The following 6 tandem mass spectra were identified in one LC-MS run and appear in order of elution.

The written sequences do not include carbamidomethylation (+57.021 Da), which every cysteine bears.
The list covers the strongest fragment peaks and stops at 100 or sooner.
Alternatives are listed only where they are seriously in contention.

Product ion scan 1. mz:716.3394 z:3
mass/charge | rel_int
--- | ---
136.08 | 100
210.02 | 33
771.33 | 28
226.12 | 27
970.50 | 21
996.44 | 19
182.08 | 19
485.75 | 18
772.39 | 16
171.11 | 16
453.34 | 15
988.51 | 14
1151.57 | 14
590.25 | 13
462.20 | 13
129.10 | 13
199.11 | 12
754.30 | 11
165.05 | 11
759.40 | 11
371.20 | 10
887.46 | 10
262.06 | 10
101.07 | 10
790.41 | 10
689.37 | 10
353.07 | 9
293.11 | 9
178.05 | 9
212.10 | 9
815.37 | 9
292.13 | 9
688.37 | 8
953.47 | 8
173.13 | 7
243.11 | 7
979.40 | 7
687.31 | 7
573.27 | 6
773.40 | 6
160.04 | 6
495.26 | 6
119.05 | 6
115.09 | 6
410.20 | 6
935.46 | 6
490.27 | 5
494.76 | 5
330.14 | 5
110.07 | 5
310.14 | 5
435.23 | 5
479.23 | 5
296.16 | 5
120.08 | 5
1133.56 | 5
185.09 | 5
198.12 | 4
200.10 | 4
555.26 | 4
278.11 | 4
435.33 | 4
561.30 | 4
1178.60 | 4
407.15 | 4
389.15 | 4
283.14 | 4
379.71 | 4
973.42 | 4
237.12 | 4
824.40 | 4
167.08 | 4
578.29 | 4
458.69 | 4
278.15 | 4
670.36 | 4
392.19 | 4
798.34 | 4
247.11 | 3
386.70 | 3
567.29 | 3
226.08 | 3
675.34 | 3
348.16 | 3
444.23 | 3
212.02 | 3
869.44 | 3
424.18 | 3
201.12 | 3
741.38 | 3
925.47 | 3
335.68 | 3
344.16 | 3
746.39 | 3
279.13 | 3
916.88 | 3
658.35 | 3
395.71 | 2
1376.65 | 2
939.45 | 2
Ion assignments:
182.08  y1 +Y
310.14  y2 +Q
424.18  y3 +N
771.33  y6 +PSY
996.44  y8 +PQ
199.11  b2 +TP
296.16  b3 +P
490.27  b5 +PP
688.37  b7 +PT
759.40  b8 +A
887.46  b9 +Q
988.51  b10 +T
1151.57  b11 +Y
292.13  y2-H2O
293.11  y2-NH3
407.15  y3-NH3
754.30  y6-NH3
278.15  b3-H2O
670.36  b7-H2O
741.38  b8-H2O
869.44  b9-H2O
970.50  b10-H2O
1133.56  b11-H2O
171.11  a2
167.08  int. PS-H2O
185.09  int. PS
198.12  int. PQ-CO
200.10  int. AQ
226.12  int. PQ
243.11  int. NQ
278.11  int. YN
330.14  int. PSY-H2O
348.16  int. PSY
410.20  int. PQPS
462.20  int. PSYN
495.26  int. PPTAQ
561.30  int. PPPPTA
573.27  int. PQPSY
590.25  int. PSYNQ
687.31  int. PQPSYN
101.07  imm Q
136.08  imm Y
Candidates:
#1 TPPPPPTAQTYPQPSYNQY (confidence 0.99)
Modifications: none; Mass error: -2.0 ppm; Matched intensity: 57%; Bond coverage: 12 of 18; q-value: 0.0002; Order not fixed by the main ion series: T1-P2, P6-T7, P12-Q13, P14-Y16

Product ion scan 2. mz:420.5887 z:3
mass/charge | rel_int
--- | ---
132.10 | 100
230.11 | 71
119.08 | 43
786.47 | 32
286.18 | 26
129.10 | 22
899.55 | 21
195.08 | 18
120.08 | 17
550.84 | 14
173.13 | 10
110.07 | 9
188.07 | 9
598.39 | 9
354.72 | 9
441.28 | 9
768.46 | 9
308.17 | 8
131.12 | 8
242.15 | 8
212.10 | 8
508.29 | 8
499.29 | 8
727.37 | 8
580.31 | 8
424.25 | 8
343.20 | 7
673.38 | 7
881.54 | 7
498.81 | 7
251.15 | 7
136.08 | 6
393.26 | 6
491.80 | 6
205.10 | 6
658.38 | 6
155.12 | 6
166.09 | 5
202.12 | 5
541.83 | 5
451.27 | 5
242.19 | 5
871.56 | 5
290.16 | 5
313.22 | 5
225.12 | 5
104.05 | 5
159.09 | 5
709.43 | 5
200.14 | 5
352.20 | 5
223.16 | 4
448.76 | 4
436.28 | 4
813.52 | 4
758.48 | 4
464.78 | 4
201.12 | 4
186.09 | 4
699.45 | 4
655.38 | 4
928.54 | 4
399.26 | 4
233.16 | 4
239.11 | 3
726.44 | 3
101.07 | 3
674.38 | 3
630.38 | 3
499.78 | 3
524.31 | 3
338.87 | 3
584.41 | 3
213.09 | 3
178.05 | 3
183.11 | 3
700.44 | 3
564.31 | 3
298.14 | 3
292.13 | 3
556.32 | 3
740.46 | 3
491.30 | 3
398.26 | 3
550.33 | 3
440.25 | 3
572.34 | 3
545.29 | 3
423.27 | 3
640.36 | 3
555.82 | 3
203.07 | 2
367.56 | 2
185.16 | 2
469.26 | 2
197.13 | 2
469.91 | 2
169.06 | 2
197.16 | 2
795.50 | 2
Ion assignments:
132.10  y1 +L
230.11  b2 +TQ
343.20  b3 +I
572.34  b5 +KT
700.44  b6 +K
813.52  b7 +I
928.54  b8 +D
464.78  b8++
508.29  b9++ +S
899.55  y8-H2O
212.10  b2-H2O
213.09  b2-NH3
795.50  b7-H2O
398.26  b7-H2O++
499.29  b9-H2O++
499.78  b9-NH3++
555.82  b10-H2O++
556.32  b10-NH3++
202.12  a2
630.38  precursor++
101.07  imm Q
Candidates:
#1 TQIKTKIDSLL (confidence 0.99)
Modifications: none; Mass error: -4.3 ppm; Matched intensity: 34%; Bond coverage: 8 of 10; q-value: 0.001; Order not fixed by the main ion series: T1-Q2, K4-T5

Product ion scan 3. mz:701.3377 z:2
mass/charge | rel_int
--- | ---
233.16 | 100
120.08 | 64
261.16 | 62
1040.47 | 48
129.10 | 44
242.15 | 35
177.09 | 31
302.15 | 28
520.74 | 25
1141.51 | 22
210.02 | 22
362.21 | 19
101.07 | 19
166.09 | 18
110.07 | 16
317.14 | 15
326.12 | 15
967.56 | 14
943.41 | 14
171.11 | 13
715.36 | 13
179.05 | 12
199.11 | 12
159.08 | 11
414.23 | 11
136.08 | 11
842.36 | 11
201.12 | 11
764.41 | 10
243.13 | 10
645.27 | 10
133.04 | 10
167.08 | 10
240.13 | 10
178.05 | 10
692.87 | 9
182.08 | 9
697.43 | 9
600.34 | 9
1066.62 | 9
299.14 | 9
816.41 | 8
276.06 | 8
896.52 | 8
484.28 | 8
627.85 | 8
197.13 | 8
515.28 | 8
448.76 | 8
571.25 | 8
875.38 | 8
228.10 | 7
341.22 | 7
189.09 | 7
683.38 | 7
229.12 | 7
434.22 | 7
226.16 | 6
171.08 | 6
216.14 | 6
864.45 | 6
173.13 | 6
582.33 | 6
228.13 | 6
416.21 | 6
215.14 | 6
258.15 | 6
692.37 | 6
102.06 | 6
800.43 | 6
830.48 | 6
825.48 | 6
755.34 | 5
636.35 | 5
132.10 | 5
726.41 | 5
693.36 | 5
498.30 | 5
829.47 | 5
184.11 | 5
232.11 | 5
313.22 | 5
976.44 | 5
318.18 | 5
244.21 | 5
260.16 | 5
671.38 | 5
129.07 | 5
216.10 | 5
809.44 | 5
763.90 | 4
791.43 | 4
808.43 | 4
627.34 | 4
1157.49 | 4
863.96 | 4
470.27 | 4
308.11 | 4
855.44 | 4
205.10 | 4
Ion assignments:
166.09  y1 +F
326.12  y2 +C
755.34  y6
842.36  y7 +S
943.41  y8 +T
1040.47  y9 +P
520.74  y9++
1141.51  y10 +T
571.25  y10++
261.16  b2 +FI
362.21  b3 +T
308.11  y2-H2O
233.16  a2
414.23  int. PTSK
600.34  int. PTSKSV
120.08  imm F
133.04  imm C(cam)
Candidates:
#1 FITPTSKSVDCF (confidence 0.99)
Modifications: only the fixed ones; Mass error: -2.7 ppm; Matched intensity: 38%; Bond coverage: 7 of 11; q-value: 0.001; Order not fixed by the main ion series: F1-I2, K7-D10

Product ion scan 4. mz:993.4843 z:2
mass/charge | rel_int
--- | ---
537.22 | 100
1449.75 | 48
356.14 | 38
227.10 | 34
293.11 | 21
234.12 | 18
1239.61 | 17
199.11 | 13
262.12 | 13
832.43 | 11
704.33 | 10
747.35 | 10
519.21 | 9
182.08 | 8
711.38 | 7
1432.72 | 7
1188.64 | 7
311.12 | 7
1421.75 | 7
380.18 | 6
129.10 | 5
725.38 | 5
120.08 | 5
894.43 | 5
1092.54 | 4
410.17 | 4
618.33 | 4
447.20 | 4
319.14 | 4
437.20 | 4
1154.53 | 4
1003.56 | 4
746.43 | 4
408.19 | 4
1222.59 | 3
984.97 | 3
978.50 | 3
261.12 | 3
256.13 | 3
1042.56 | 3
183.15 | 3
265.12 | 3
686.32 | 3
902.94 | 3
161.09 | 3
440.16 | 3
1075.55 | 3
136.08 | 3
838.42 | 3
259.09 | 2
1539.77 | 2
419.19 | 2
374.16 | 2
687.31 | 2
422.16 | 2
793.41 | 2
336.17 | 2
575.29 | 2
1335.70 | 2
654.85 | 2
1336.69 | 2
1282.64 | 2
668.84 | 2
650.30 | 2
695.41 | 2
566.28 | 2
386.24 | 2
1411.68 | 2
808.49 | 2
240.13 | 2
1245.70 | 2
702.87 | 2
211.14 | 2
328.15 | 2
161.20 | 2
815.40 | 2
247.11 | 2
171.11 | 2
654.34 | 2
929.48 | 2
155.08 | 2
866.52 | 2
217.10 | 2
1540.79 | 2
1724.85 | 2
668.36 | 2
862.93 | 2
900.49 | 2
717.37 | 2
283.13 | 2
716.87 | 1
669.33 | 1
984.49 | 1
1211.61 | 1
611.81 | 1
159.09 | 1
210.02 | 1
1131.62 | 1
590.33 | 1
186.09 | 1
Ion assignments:
182.08  y1 +Y
311.12  y2 +E
440.16  y3 +E
537.22  y4 +P
650.30  y5 +I
747.35  y6 +P
894.43  y7 +F
1154.53  y9 +PY
1282.64  y10 +K
1411.68  y11 +E
1539.77  y12 +K
1724.85  y14 +GQ
862.93  y14++
262.12  b2 +NF
319.14  b3 +G
447.20  b4 +Q
575.29  b5 +K
704.33  b6 +E
832.43  b7 +K
929.48  b8 +P
1092.54  b9 +Y
1239.61  b10 +F
668.84  b11++ +P
1449.75  b12 +I
725.38  b12++
838.42  b14++ +PE
902.94  b15++ +E
293.11  y2-H2O
422.16  y3-H2O
519.21  y4-H2O
686.32  b6-H2O
687.31  b6-NH3
815.40  b7-NH3
1222.59  b10-NH3
1432.72  b12-NH3
716.87  b12-NH3++
234.12  a2
1211.61  a10
1421.75  a12
984.49  precursor-H2O++
984.97  precursor-NH3++
183.15  int. PI-CO
186.09  int. GQ
199.11  int. PE-CO
211.14  int. PI
227.10  int. PE
259.09  int. EE
261.12  int. PY
356.14  int. PEE
386.24  int. KEK
408.19  int. PYF
566.28  int. PIPEE
618.33  int. PYFPI
120.08  imm F
136.08  imm Y
717.37  b12-NH3++ 13C
Candidates:
#1 NFGQKEKPYFPIPEEY (confidence 0.99)
Modifications: none; Mass error: -1.5 ppm; Matched intensity: 81%; Bond coverage: 14 of 15; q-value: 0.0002; Order not fixed by the main ion series: N1-F2

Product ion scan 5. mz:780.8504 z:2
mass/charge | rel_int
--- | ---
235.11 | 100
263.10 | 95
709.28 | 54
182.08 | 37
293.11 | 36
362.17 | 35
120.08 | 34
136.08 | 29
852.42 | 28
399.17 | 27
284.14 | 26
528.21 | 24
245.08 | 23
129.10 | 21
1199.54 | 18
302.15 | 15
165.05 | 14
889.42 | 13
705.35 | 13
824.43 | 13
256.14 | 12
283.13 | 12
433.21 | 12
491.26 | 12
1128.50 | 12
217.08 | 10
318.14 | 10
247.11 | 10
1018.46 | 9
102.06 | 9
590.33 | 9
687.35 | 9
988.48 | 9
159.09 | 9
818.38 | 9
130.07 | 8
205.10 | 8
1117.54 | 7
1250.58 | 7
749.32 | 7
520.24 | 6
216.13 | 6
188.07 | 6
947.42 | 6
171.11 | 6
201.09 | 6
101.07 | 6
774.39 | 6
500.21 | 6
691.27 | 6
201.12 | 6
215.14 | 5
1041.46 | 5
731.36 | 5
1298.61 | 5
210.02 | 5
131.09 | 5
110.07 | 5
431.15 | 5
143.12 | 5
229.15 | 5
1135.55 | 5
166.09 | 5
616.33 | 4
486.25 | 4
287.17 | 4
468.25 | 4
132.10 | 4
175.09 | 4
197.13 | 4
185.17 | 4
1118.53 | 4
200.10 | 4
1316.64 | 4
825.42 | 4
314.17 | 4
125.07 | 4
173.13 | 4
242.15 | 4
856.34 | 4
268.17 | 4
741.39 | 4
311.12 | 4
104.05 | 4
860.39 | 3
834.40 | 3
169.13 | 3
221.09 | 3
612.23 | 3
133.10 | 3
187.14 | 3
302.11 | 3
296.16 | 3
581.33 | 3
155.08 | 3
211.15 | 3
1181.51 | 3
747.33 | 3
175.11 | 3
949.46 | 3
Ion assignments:
182.08  y1 +Y
311.12  y2 +E
612.23  y4 +WD
709.28  y5 +P
856.34  y6 +F
1041.46  y8 +KG
1128.50  y9 +S
1199.54  y10 +A
1298.61  y11 +V
263.10  b2 +DF
362.17  b3 +V
433.21  b4 +A
520.24  b5 +S
705.35  b7 +KG
852.42  b8 +F
949.46  b9 +P
1135.55  b10 +W
1250.58  b11 +D
293.11  y2-H2O
691.27  y5-H2O
1181.51  y10-H2O
687.35  b7-H2O
834.40  b8-H2O
1117.54  b10-H2O
1118.53  b10-NH3
235.11  a2
824.43  a8
143.12  int. VA-CO
171.11  int. VA
205.10  int. GF
216.13  int. SK
217.08  int. DE-CO
245.08  int. DE
256.14  int. PW-CO
284.14  int. PW
287.17  int. ASK
302.11  int. WD
302.15  int. GFP
399.17  int. PWD
431.15  int. WDE
528.21  int. PWDE
102.06  imm E
120.08  imm F
136.08  imm Y
159.09  imm W
Candidates:
#1 DFVASKGFPWDEY (confidence 0.99)
Modifications: none; Mass error: -4.5 ppm; Matched intensity: 71%; Bond coverage: 10 of 12; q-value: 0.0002; Order not fixed by the main ion series: D1-F2, K6-G7

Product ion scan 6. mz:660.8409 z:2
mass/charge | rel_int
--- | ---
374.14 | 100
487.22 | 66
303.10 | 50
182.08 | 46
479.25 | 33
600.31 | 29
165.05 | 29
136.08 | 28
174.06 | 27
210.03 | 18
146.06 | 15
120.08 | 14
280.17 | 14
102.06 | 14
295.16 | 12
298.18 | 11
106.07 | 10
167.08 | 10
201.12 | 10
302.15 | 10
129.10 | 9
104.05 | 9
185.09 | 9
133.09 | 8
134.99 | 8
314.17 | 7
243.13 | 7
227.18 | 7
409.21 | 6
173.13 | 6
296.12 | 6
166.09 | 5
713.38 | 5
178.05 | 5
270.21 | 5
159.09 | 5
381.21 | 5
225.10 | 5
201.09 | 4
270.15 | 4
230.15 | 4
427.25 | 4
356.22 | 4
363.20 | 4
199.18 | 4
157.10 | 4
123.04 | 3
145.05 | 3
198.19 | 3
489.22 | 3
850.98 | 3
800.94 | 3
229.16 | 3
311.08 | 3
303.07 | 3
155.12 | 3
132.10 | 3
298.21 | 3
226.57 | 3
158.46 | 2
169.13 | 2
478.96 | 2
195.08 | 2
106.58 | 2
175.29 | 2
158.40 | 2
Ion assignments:
182.08  y1 +Y
295.16  y2 +L
479.25  y4 +PS
174.06  b1 +[Acetyl]-M
303.10  b2 +E
374.14  b3 +A
487.22  b4 +L
600.31  b5 +I
713.38  b6 +L
146.06  a1
157.10  int. PS-CO
167.08  int. PS-H2O
173.13  int. SL-CO
185.09  int. PS
199.18  int. LI-CO
201.09  int. EA
201.12  int. SL
227.18  int. LI
243.13  int. LE
280.17  int. PSL-H2O
298.18  int. PSL
314.17  int. EAL
356.22  int. ILE
427.25  int. EALI
102.06  imm E
104.05  imm M
136.08  imm Y
Candidates:
#1 [Acetyl]-MEALILEPSLY (confidence 0.99)
Modifications: acetylation on the N-terminus; Mass error: -0.8 ppm; Matched intensity: 71%; Bond coverage: 9 of 10; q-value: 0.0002; Order not fixed by the main ion series: P8-S9

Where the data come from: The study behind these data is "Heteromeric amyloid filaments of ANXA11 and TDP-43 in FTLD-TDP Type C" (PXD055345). The sample is from Homo sapiens. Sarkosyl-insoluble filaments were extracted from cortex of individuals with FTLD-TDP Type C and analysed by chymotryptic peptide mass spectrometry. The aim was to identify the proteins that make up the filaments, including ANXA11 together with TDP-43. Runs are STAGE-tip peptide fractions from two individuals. Proteolysis was carried out with chymotrypsin. These are HCD spectra acquired on Q Exactive Plus.